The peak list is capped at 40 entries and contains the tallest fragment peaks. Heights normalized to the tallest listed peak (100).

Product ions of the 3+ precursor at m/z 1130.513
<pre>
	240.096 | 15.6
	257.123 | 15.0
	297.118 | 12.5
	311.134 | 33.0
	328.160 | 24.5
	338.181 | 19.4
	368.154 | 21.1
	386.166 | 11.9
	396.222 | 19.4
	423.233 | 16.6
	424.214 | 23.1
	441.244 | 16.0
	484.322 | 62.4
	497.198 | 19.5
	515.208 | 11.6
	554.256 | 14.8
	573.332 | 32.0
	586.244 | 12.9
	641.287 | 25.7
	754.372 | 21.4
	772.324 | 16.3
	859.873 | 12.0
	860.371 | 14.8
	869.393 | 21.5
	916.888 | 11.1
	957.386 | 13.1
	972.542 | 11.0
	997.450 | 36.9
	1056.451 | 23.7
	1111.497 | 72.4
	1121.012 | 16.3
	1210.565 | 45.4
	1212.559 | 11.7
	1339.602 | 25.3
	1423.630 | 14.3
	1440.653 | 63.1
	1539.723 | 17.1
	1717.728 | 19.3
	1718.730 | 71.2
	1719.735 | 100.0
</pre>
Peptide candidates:
1) EGGAAEAGQDAVESSTTSTTVTEVNGADLSSEYR (confidence 90%)
Mods: none
Chemical formula: C136H217N39O62
Calculated monoisotopic mass: 3388.5026 Da
Bond coverage: 16 of 33
Protein: Uncharacterized LOC115578787 (LOC115578787, A0A671VS94)
Protein positions: 1172-1205
Organism: Sparus aurata
Precursor neutral mass: 3388.517 Da
Residues the ladder does not order: E1-A5, G8-A11, E13-T20, G26-A27, S31-E32, Y33-R34
Peak annotations:
<pre>
	240.096 | 15.6 ?
	257.123 | 15.0 internal-AGQ
	297.118 | 12.5 b4-18
	311.134 | 33.0 ?
	328.160 | 24.5 ?
	338.181 | 19.4 y2
	368.154 | 21.1 b5-18
	386.166 | 11.9 b5
	396.222 | 19.4 ?
	423.233 | 16.6 ?
	424.214 | 23.1 ?
	441.244 | 16.0 ?
	484.322 | 62.4 ?
	497.198 | 19.5 b6-18
	515.208 | 11.6 b6
	554.256 | 14.8 y4
	573.332 | 32.0 ?
	586.244 | 12.9 b7
	641.287 | 25.7 y5
	754.372 | 21.4 y6
	772.324 | 16.3 ?
	859.873 | 12.0 ?
	860.371 | 14.8 ?
	869.393 | 21.5 y7
	916.888 | 11.1 ?
	957.386 | 13.1 b11
	972.542 | 11.0 ?
	997.450 | 36.9 y9
	1056.451 | 23.7 b12
	1111.497 | 72.4 y10
	1121.012 | 16.3 ?
	1210.565 | 45.4 y11
	1212.559 | 11.7 ?
	1339.602 | 25.3 y12
	1423.630 | 14.3 y13-17
	1440.653 | 63.1 y13
	1539.723 | 17.1 y14
	1717.728 | 19.3 ?
	1718.730 | 71.2 ?
	1719.735 | 100.0 ?
</pre>

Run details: Sample source (organism): Sparus aurata. Experimental condition: material: skin mucus; treatment: hypoxia. Protein cleavage by trypsin. The instrument in this experiment was Q Exactive.